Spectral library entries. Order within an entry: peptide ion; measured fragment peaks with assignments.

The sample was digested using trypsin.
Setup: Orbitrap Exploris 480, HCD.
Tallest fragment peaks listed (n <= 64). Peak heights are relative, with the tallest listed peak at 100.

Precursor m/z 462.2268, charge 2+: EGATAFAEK
```
120.0797 | 15 = immonium F
129.1012 | 28 = y1-H2O
130.0847 | 19 = y1-NH3
136.0745 | 11
141.0650 | 15
145.0958 | 35 = AT-CO internal
147.1116 | 50 = y1
155.0805 | 13 = AT-H2O internal
159.0753 | 20 = a2
169.0590 | 30 = b2-H2O
173.0902 | 33 = AT internal
175.1174 | 7
181.0609 | 5
187.0699 | 25 = b2
191.1161 | 8 = AF-CO internal
201.0848 | 4 = AE internal
212.1013 | 18
219.1100 | 20 = AF internal
223.1539 | 9
226.1164 | 5 = ATA-H2O internal
240.0961 | 7 = b3-H2O
240.1317 | 8
244.1268 | 6 = ATA internal
251.1493 | 5
258.1116 | 6
258.1413 | 32 = y2-H2O
262.1377 | 5
269.1234 | 4
276.1540 | 31 = y2
283.1451 | 5
290.1488 | 12 = AFA internal
295.1349 | 5
297.1173 | 8
311.1711 | 4
313.1479 | 11
320.1573 | 6 = TAF internal
323.1320 | 65
324.6680 | 4 = y6-H2O^2
333.6705 | 6 = y6^2
341.1416 | 33 = b4-H2O
347.1901 | 58 = y3
348.1520 | 7 = FAE internal
349.1509 | 5
366.1734 | 22
372.1677 | 5
388.6967 | 9 = y8-H2O^2
391.1923 | 11 = ATAF internal
394.1691 | 40
412.1822 | 15 = b5-H2O
444.2146 | 11
457.2217 | 5
494.2574 | 100 = y4
494.3444 | 8
541.2361 | 6
565.2936 | 99 = y5
580.7716 | 8
609.2870 | 5
666.3391 | 56 = y6
673.3687 | 9
719.3633 | 5 = y7-H2O
737.3801 | 20 = y7
738.3291 | 7
776.3632 | 4
794.3995 | 22 = y8
```
Conf.: almost certain, 99%

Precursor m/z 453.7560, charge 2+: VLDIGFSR
```
120.0796 | 59 = immonium F
129.1014 | 15
136.0745 | 18
143.1174 | 22
147.1119 | 10
157.1321 | 5
173.1263 | 5
175.1176 | 24 = y1
185.1630 | 67 = a2
191.1164 | 13
197.1278 | 7
199.1779 | 6
201.1214 | 19 = LD-CO internal
213.1572 | 23 = b2
217.1354 | 9
229.1160 | 6 = LD internal
235.1116 | 6
286.1391 | 7 = DIG internal
288.2004 | 9
328.1852 | 14 = b3
338.1822 | 10
440.2559 | 8
466.2368 | 37 = y4
472.2755 | 5
515.8113 | 8
552.2911 | 8
579.3190 | 39 = y5
597.3595 | 10
603.3026 | 8
661.3732 | 7
677.3259 | 9 = y6-NH3
678.3377 | 10
679.3549 | 7
688.3415 | 5
694.3444 | 100 = y6
807.4203 | 23 = y7
808.4379 | 13
```
Conf.: almost certain, 98%

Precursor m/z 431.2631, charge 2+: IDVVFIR
```
175.1180 | 18 = y1
179.4674 | 9
201.1223 | 24 = a2
229.1166 | 47 = b2
328.1877 | 11 = b3
435.2686 | 32 = y3
534.3381 | 56 = y4
551.3237 | 10
567.8005 | 11
633.4019 | 85 = y5
748.4274 | 100 = y6
```
Conf.: almost certain, 99%